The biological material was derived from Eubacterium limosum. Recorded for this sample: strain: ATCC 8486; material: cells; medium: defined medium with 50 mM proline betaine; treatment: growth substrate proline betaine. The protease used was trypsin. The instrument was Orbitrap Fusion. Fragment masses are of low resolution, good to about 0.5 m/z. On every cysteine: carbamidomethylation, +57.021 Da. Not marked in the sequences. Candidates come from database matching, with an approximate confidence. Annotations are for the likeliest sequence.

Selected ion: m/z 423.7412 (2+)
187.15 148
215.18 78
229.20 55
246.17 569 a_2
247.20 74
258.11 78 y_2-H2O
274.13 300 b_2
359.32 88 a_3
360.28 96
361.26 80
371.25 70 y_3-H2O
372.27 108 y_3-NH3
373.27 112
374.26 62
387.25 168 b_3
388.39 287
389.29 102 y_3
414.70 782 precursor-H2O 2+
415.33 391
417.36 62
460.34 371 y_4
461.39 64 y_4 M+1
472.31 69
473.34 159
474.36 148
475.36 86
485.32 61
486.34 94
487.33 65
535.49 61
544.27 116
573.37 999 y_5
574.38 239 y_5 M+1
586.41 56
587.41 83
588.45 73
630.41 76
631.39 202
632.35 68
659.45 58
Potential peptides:
  CLIALEK [0.90]
Modified residues: only the fixed ones
Precursor mass error: -0.3 ppm
Intensity explained: 57%
Protein match: N5-carboxyaminoimidazole ribonucleotide mutase (purE, A0A0U3EGU2)
Stretches of unproven order: C1-L2, L5-K7